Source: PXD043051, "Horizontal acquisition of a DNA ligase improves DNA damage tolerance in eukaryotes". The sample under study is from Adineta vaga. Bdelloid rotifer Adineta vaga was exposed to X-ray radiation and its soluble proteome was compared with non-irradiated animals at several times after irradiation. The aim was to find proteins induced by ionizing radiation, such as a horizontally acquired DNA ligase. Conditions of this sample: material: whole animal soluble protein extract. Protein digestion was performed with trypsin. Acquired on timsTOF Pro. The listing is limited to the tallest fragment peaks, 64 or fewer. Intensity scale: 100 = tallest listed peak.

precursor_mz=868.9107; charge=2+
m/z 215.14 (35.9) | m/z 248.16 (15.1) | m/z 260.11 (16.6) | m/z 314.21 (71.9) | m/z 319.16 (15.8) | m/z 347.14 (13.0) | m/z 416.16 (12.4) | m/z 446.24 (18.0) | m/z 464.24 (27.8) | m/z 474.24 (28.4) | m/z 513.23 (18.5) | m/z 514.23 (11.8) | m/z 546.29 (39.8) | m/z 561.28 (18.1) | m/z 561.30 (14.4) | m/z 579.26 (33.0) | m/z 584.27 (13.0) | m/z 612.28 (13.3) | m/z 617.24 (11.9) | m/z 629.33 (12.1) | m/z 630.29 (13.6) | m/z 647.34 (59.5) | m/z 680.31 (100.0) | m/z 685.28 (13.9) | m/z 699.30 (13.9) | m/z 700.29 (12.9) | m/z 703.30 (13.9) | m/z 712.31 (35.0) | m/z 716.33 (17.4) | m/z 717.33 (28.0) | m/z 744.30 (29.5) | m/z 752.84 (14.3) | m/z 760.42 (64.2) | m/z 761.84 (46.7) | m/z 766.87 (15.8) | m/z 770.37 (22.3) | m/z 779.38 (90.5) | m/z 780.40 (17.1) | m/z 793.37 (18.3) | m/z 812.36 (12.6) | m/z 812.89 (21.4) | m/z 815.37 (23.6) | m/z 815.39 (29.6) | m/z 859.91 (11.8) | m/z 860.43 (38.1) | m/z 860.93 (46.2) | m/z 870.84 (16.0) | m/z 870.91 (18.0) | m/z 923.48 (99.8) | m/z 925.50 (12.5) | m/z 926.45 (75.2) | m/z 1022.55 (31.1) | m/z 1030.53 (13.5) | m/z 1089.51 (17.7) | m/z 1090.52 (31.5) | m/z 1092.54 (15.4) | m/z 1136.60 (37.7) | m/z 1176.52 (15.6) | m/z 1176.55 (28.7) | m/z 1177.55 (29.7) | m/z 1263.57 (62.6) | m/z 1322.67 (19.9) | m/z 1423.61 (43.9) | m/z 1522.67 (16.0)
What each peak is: 248.16 y2+, 464.24 y4+, 579.26 y5+, 680.31 y6+, 779.38 y7+, 926.45 y8+, 1089.51 y9+, 1176.55 y10+, 1263.57 y11+, 1423.61 y12+, 712.31 y12++, 1522.67 y13+, 761.84 y13++, 215.14 b2+, 314.21 b3+, 474.24 b4+, 561.28 b5+, 703.30 y12-H2O++, 752.84 y13-H2O++, 630.29 b6-H2O+, 446.24 a4+, 859.91 p-H2O++, 260.11 internal-VC[Carbamidomethyl], 347.14 internal-VC[Carbamidomethyl]S, 1177.55 y10+ isotope
Peptide matches:
- TLVC[Carbamidomethyl]SSYFVTDTDTK (0.99)
Mods: carbamidomethylation on C4; Calculated monoisotopic mass: 1735.7975 Da; Precursor error: +5.4 ppm; Neutral mass: 1735.807 Da